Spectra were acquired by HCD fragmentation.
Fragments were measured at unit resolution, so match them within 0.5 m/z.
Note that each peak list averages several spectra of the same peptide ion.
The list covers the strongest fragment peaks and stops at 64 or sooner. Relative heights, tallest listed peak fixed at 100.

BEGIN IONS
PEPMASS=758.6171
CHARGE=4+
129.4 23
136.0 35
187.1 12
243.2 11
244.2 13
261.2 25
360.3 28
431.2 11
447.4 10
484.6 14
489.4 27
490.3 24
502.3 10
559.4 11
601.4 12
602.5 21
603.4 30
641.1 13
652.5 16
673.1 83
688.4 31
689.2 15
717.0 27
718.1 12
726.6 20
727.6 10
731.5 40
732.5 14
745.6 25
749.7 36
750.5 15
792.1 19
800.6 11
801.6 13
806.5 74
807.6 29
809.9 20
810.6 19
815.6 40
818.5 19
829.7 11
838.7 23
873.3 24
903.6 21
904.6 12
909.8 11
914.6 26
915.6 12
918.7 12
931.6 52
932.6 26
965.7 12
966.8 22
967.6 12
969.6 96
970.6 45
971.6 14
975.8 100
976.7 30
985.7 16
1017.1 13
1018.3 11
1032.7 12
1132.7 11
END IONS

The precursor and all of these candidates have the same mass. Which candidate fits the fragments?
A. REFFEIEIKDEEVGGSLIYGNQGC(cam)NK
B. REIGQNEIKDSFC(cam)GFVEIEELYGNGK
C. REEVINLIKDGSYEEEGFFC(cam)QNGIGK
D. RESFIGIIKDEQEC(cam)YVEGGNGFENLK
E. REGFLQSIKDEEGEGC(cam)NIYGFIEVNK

REGFLQSIKDEEGEGC(cam)NIYGFIEVNK, choice E.

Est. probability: 99%
Peak identities:
* 975.8 = b(17) 2+
* 969.6 = y(8)
* 806.5 = y(7)
* 931.6 = b(8)
* 970.6 = y(8) iso1
* 731.5 = b(6)
* 749.7 = y(6)
* 136.0 = imm. Y
* 688.4 = b(18) 3+
* 603.4 = b(5)
* 807.6 = y(7) iso1
* 360.3 = y(3)
* 717.0 = b(12) 2+
* 489.4 = y(4)
* 932.6 = b(8) iso1
* 261.2 = y(2)
* 745.6 = b(13) 2+
* 838.7 = b(15) 2+
* 966.8 = b(17)-H2O 2+
* 602.5 = y(5)
* 903.6 = a(8)
* 818.5 = b(7)
* 652.5 = b(11) 2+
* 918.7 = b(16) 2+
* 800.6 = y(14) 2+
* 829.7 = b(15)-H2O 2+